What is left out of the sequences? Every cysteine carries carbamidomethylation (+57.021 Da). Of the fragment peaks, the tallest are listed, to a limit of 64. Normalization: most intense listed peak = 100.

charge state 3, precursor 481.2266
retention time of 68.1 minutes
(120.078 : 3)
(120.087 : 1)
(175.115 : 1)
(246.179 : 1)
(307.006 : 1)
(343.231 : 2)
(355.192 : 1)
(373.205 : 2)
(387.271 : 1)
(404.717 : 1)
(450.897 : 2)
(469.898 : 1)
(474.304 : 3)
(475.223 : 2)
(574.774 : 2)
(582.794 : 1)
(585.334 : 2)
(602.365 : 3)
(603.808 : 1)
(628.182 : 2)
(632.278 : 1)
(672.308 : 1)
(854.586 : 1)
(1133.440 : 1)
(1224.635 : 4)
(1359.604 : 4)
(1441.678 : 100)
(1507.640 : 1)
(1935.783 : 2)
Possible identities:
- GCSVGEVLQSVLR plus a potassium ion in place of a proton (+37.956 Da), site not determined, low
Observed mass: 1440.658 Da
Identified fragments:
y3 +VLR 387.271
y4 +S 474.304
y5 +Q 602.365
y11 1224.635
b6 628.182
y5-NH3 585.334

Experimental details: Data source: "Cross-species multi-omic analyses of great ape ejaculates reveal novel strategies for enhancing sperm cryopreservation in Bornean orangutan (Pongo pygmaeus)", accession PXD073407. Species in the dataset: Pan troglodytes and Pongo pygmaeus. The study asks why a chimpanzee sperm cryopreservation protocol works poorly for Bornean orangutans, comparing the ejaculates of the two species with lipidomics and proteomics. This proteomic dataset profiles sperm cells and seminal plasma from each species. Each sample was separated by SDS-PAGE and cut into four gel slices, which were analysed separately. Digestion of the proteins employed trypsin. Mass spectrometer used: Orbitrap Fusion.